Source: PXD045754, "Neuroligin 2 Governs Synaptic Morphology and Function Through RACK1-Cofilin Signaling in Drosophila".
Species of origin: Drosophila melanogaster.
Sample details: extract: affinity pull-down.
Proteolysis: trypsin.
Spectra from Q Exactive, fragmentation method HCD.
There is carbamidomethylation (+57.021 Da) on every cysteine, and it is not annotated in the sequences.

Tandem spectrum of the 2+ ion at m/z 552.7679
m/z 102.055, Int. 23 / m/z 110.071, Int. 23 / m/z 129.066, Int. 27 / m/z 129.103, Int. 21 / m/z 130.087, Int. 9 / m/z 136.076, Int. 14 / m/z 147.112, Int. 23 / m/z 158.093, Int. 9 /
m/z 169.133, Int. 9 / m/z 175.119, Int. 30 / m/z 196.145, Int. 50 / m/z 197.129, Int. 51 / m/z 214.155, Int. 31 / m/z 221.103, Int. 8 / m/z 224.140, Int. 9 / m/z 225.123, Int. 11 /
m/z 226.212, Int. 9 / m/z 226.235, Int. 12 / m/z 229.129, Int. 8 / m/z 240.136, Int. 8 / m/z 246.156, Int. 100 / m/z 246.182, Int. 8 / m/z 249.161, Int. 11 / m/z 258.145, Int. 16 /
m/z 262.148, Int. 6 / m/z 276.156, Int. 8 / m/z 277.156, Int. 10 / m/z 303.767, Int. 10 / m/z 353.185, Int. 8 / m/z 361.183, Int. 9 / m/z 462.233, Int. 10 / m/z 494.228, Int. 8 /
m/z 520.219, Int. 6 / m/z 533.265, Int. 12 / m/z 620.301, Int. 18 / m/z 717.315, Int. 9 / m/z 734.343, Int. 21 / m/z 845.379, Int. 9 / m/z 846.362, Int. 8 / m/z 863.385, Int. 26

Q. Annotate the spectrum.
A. 102.055 is immonium E | 158.093 is y1-NH3 | 175.119 is y1 | 214.155 is a2 | 224.140 is b2-H2O | 225.123 is b2-NH3 | 229.129 is y2-NH3 | 246.156 is y2 | 353.185 is b3-H2O | 361.183 is y3 | 462.233 is y4 | 533.265 is y5 | 620.301 is y6 | 717.315 is y7-NH3 | 734.343 is y7 | 845.379 is y8-H2O | 846.362 is y8-NH3 | 863.385 is y8

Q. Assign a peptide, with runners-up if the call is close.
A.
1. QIENSATDAR	0.99

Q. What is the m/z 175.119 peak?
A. For m/z 175.119, the assignment is y1: the last residue (R), charge 1+.

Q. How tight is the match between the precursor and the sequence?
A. Since the calculated m/z is 552.7676, the error works out to +0.5 ppm.